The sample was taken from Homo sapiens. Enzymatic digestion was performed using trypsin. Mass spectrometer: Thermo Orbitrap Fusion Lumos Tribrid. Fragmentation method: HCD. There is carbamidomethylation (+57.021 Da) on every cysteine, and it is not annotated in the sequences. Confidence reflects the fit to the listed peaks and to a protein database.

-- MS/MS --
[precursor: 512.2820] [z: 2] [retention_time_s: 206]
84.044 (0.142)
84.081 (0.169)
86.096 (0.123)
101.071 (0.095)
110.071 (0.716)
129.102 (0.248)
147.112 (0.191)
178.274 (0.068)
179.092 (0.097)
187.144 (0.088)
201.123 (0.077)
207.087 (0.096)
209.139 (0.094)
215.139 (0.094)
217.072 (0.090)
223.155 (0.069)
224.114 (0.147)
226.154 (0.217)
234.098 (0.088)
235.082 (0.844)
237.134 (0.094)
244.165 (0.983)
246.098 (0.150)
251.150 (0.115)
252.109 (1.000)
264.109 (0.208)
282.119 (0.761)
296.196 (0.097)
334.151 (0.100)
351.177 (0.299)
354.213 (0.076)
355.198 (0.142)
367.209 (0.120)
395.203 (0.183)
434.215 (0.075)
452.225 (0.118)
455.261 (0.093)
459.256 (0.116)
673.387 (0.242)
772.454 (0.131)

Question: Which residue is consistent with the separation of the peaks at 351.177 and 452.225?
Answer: The residue mass of threonine (T) is 101.048, which matches the gap of 101.048.

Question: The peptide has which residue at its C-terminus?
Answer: Residue: lysine (K).

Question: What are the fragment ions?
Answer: y1 (147.112) | y2 (244.165) | y4 (459.256) | y6 (673.387) | y7 (772.454) | y8++ (455.261) | b2 (252.109) | b3 (351.177) | b4 (452.225) | y1-H2O (129.102) | y2-H2O (226.154) | y3-H2O (354.213) | y3-NH3 (355.198) | b2-H2O (234.098) | b2-NH3 (235.082) | b3-NH3 (334.151) | b4-H2O (434.215) | a2 (224.114) | int TL-CO (187.144) | int VT (201.123) | int HV-CO (209.139) | int TL (215.139) | int HV (237.134) | imm Q-NH3 (84.044) | imm K-NH3 (84.081) | imm L/I (86.096) | imm Q (101.071) | imm H (110.071)

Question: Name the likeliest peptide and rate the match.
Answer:
- NHVTLSQPK (99%)

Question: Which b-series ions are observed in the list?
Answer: b2, b3 and b4.

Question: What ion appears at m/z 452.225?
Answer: At m/z 452.225 the ion is b4, which denotes the first 4 residues (NHVT), charge 1+.

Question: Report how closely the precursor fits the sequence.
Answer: The calculated m/z equals 512.2827; accordingly, the error equals -1.4 ppm.